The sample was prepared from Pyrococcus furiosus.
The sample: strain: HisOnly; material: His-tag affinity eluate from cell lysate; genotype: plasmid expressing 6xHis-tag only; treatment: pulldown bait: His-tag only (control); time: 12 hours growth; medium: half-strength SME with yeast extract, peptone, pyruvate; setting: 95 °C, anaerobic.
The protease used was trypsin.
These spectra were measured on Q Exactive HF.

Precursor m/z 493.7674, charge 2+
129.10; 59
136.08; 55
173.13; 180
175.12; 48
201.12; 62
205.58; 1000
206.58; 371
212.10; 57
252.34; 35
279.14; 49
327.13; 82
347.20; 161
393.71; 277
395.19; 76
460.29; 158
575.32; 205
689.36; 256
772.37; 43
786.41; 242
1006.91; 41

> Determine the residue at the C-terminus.
R = arginine.

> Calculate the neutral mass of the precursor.
From (m/z − 1.00728) × 2 we get 985.520 Da.

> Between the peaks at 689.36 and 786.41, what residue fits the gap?
gap=97.05; residue=proline (P); residue mass=97.05

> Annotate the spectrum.
175.12: y1; 347.20: y3; 460.29: y4; 575.32: y5; 689.36: y6; 786.41: y7; 393.71: y7^2; 201.12: b2; 395.19: b4-NH3; 173.13: a2; 212.10: int(PN); 327.13: int(PND)

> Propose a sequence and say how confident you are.
LSPNDITAR
Chance of being right: 0.99
Alternative assignments: n/a